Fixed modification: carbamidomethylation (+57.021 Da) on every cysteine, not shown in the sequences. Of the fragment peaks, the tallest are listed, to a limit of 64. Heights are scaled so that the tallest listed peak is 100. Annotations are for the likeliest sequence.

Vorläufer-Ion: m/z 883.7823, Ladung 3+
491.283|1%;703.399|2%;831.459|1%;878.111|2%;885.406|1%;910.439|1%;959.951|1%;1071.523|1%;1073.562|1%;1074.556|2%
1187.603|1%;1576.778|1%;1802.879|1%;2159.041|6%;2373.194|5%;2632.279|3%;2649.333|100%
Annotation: 703.399 -> y6, 831.459 -> y7 +Q, 1073.562 -> y9 +NQ, 1802.879 -> y15, 2159.041 -> y18 +QLD, 2373.194 -> y19 +K(hib), 491.283 -> b3 +LYK(hib), 1576.778 -> b12, 1187.603 -> b19^2, 1071.523 -> y18-NH3^2, 878.111 -> precursor-NH3^3, 2649.333 -> precursor
Best match: LYK(hib)QLDDKDEEINQQSQLVEK
Assignment confidence: very low
Neutral mass: 2648.325 Da

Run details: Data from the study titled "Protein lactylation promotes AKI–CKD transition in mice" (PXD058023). The specimen is from Mus musculus. The sample: material: kidney. Proteins were cut into peptides with trypsin. Data acquired on timsTOF Pro. Fragment peaks have been charge-reduced to 1+ wherever their charge could be determined.